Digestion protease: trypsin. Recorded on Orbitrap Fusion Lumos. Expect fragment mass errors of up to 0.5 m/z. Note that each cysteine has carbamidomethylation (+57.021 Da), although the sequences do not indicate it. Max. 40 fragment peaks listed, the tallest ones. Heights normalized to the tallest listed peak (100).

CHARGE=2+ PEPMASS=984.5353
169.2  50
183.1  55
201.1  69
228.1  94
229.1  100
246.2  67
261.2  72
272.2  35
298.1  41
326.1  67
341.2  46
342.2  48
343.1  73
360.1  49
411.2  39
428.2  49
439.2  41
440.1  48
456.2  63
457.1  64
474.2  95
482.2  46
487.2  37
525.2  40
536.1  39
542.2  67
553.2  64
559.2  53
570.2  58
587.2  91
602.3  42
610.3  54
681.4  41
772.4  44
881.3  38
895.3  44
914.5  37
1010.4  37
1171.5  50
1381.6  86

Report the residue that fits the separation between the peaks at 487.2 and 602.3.
Observed difference: 115.1. Matching residue: aspartate (D). Residue mass: 115.0.

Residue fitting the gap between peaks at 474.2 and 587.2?
Difference 113.0, in line with leucine or isoleucine (L/I) (residue mass 113.1).

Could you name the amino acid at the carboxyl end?
K, lysine.

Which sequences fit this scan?
MNNNLPIGSIAAAVDLLNK 0.99

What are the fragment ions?
m/z 228.1: b2-H2O
m/z 229.1: b2-NH3
m/z 246.2: b2
m/z 261.2: y2
m/z 342.2: b3-H2O
m/z 343.1: b3-NH3
m/z 360.1: b3
m/z 456.2: b4-H2O
m/z 474.2: b4
m/z 487.2: y4
m/z 570.2: b5-NH3
m/z 587.2: b5
m/z 602.3: y5
m/z 772.4: y7
m/z 914.5: y9
m/z 1171.5: y12
m/z 1381.6: y14

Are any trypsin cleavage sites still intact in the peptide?
Missed sites: 0.

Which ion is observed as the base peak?
The ion b2-NH3 gives the peak at m/z 229.1; it corresponds to the first 2 residues (MN), charge 1+ after loss of ammonia.

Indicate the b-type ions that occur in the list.
b2, b3, b4 and b5.